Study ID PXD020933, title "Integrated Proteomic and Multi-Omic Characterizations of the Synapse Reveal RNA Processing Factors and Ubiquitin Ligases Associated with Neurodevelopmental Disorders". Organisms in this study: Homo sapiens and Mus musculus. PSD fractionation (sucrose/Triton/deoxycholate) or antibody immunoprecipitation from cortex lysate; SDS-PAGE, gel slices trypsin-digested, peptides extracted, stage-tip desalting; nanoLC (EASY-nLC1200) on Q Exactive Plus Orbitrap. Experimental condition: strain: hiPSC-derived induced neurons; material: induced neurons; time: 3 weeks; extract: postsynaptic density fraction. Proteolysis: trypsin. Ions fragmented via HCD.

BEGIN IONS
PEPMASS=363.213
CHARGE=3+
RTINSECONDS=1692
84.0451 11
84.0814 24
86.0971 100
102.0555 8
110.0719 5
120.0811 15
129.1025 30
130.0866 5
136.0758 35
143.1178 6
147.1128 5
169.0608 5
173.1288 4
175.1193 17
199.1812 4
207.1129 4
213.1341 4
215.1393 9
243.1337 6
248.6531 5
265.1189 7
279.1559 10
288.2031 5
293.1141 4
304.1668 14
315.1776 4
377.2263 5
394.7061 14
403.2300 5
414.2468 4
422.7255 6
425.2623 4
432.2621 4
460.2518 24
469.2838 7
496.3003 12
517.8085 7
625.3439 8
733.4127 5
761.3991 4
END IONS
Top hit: VKVFGPGVER
Confidence in the match: high, 99%
Next best: none
PTMs: none
Precursor neutral mass: 1086.617 Da
Matched peaks:
175.12: y(1)
403.23: y(3)
460.25: y(4)
279.16: y(5)++
761.40: y(7)
84.05: immonium E-H2O
84.08: immonium K-NH3
102.06: immonium E
120.08: immonium F